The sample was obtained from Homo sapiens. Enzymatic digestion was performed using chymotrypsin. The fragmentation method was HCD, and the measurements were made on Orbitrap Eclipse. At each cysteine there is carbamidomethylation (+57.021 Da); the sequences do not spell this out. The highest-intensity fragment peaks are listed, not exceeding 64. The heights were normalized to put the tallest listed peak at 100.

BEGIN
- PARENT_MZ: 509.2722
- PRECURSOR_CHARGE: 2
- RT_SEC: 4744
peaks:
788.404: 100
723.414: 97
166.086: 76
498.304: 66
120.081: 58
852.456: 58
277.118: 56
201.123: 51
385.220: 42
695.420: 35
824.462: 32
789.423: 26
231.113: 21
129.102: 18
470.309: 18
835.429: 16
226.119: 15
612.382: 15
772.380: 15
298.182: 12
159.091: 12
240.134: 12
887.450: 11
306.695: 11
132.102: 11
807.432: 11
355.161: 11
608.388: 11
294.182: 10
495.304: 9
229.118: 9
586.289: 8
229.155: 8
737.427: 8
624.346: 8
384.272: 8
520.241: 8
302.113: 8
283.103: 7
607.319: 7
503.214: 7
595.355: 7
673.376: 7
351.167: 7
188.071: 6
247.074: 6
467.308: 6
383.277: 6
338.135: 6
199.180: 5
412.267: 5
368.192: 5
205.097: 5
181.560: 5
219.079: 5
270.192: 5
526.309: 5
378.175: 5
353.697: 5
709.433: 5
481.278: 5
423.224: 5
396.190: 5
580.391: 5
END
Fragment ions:
ion	m/z
y1 +F	166.086
y4 +PQE	520.241
y6 +RL	789.423
b2 +DI	229.118
b3 +R	385.220
b4 +L	498.304
b5 +P	595.355
b5++	298.182
b6 +Q	723.414
b7 +E	852.456
y2-H2O	277.118
y4-NH3	503.214
b3-NH3	368.192
b4-NH3	481.278
b6-NH3++	353.697
b7-NH3	835.429
a2	201.123
a4	470.309
a6	695.420
a7	824.462
PQ internal	226.119
IR internal	270.192
PQE internal	355.161
IRL internal	383.277
RLPQ internal	495.304
Imm-F	120.081
Suggested sequence: DIRLPQEF, 0.99
Mods: none
Molecular formula: C46H72N12O14
Monoisotopic mass: 1016.5291 Da
Mass error: +0.7 ppm
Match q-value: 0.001
Peptide ends: one end was not made by the enzyme